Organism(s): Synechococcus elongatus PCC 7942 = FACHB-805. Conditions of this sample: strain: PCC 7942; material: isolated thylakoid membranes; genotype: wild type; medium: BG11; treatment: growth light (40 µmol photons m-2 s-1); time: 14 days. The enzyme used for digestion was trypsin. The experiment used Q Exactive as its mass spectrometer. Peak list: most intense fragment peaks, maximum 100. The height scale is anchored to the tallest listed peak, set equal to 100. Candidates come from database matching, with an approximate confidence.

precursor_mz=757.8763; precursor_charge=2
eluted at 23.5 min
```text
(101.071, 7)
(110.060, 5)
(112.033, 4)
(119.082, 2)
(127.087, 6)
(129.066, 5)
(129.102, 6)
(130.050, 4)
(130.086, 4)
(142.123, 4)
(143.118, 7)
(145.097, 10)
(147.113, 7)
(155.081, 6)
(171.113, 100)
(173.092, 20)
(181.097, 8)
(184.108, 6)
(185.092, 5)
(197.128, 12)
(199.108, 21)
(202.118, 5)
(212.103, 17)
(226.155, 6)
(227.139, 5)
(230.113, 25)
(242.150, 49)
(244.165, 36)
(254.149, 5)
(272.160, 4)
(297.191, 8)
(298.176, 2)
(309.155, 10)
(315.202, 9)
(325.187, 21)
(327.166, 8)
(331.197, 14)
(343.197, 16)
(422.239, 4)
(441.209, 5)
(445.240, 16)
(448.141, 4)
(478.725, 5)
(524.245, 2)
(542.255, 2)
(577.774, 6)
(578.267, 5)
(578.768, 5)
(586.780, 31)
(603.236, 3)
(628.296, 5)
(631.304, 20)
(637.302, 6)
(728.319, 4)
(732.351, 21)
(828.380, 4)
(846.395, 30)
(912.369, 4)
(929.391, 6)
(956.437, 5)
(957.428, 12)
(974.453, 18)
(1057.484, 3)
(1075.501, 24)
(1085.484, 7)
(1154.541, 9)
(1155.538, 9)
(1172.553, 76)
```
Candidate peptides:
  LGATPTQNTGENSPK | almost certain
Chemical formula: C62H103N19O25
Precursor mass error: +0.5 ppm
Bonds covered: 12 of 14
Order not fixed by the main ion series: L1-G2, G10-E11
Annotation:
y1+: 147.113
y2+: 244.165
y3+: 331.197
y4+: 445.240
y6+: 631.304
y7+: 732.351
y8+: 846.395
y9+: 974.453
y10+: 1075.501
y11+: 1172.553
y11++: 586.780
y12++: 637.302
b2+: 171.113
b3+: 242.150
b4+: 343.197
y1-H2O+: 129.102
y1-NH3+: 130.086
y2-H2O+: 226.155
y2-NH3+: 227.139
y8-H2O+: 828.380
y9-H2O+: 956.437
y9-NH3+: 957.428
y9-H2O++: 478.725
y10-H2O+: 1057.484
y11-H2O+: 1154.541
y11-H2O++: 577.774
y11-NH3++: 578.267
y12-H2O++: 628.296
b4-H2O+: 325.187
b5-H2O+: 422.239
a2+: 143.118
a4+: 315.202
internal GA: 129.066
internal AT-CO: 145.097
internal AT-H2O: 155.081
internal AT: 173.092
internal TP-H2O: 181.097
internal SP: 185.092
internal TP: 199.108
internal TQ-CO: 202.118
internal TQ-H2O: 212.103
internal TQ: 230.113
internal PTQ-H2O: 309.155
internal PTQ: 327.166
internal PTQN: 441.209
internal PTQNT: 542.255
immonium Q: 101.071
y11-NH3++ isotope: 578.768
y11-H2O+ isotope: 1155.538